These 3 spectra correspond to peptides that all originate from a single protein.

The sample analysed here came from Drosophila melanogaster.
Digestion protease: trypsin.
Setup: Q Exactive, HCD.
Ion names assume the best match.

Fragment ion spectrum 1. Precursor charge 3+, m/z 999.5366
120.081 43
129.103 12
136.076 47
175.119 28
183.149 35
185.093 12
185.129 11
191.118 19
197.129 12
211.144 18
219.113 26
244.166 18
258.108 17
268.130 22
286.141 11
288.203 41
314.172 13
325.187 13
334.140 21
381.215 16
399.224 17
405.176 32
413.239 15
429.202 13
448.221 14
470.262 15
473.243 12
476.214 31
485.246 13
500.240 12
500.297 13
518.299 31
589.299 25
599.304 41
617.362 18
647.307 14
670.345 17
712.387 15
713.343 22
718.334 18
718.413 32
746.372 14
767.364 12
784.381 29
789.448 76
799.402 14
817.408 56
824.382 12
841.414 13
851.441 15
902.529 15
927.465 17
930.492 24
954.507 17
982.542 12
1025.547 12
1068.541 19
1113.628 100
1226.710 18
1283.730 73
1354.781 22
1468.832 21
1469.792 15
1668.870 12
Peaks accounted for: 175.119 = y1, 288.203 = y2, 518.299 = y4, 617.362 = y5, 718.413 = y6, 789.448 = y7, 902.529 = y8, 500.297 = y9++, 1113.628 = y10, 1226.710 = y11, 1283.730 = y12, 1354.781 = y13, 1468.832 = y14, 219.113 = b2, 405.176 = b4, 476.214 = b5, 589.299 = b6, 718.334 = b7, 817.408 = b8, 930.492 = b9, 1025.547 = y20-NH3++, 799.402 = b8-H2O, 191.118 = a2, 448.221 = a5, 183.149 = internal IP-CO, 185.093 = internal PS, 185.129 = internal AL, 211.144 = internal IP, 258.108 = internal ADA, 268.130 = internal PST-H2O, 286.141 = internal PST, 314.172 = internal ALE, 325.187 = internal LNP, 334.140 = internal FAD, 399.224 = internal IPST, 413.239 = internal ALEV, 470.262 = internal PSTLA, 599.304 = internal PSTLAE, 120.081 = imm F
Suggested sequence: AFADALEVIPSTLAENAGLNPIATVTELR (confidence 0.99)

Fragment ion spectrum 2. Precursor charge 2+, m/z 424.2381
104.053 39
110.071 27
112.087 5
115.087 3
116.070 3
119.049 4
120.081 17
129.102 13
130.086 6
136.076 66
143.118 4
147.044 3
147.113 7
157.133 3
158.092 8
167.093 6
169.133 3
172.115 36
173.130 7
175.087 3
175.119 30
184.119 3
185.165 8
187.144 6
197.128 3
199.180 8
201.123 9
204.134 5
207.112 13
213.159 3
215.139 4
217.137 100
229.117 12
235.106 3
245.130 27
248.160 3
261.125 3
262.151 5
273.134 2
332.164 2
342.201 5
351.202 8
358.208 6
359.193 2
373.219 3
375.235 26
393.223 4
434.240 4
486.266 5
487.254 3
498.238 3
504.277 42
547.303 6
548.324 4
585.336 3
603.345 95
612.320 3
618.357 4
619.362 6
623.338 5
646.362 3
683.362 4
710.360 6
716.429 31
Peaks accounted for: 175.119 = y1, 262.151 = y2, 375.235 = y3, 504.277 = y4, 603.345 = y5, 716.429 = y6, 245.130 = b2, 158.092 = y1-NH3, 358.208 = y3-NH3, 486.266 = y4-H2O, 487.254 = y4-NH3, 585.336 = y5-H2O, 217.137 = a2, 173.130 = internal LS-CO, 185.165 = internal LV-CO, 201.123 = internal LS, 213.159 = internal LV, 229.117 = internal VE, 342.201 = internal LVE, 104.053 = imm M, 112.087 = imm R-NH3
Suggested sequence: MLVELSR (confidence 0.99)

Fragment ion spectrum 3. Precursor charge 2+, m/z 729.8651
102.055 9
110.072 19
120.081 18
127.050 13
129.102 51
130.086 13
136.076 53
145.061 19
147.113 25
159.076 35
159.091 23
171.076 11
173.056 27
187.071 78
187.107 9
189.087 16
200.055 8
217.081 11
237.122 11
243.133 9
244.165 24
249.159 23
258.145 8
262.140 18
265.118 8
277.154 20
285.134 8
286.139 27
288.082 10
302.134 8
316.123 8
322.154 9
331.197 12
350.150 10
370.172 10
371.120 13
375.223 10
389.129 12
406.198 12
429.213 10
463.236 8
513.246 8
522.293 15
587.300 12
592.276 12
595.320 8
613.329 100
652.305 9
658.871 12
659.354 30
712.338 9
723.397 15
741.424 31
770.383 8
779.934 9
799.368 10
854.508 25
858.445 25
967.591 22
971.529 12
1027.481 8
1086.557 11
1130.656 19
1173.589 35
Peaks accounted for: 147.113 = y1, 262.140 = y2, 375.223 = y3, 522.293 = y4, 659.354 = y5, 858.445 = y7, 971.529 = y8, 1086.557 = y9, 1173.589 = y10, 587.300 = y10++, 187.071 = b2, 286.139 = b3, 129.102 = y1-H2O, 130.086 = y1-NH3, 770.383 = y6-NH3, 159.076 = a2, 258.145 = a3, 302.134 = internal VSD, 513.246 = internal HFLD, 110.072 = imm H, 120.081 = imm F
Suggested sequence: DAVSDLAQHFLDK (confidence 0.99)

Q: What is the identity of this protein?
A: T-complex protein 1 subunit delta (CCT4, Q9VK69).

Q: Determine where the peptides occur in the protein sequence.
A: MLVELSR (83-89), DAVSDLAQHFLDK (301-313), AFADALEVIPSTLAENAGLNPIATVTELR (446-474).

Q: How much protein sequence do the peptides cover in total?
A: covered=49; length=533 residues; coverage=9%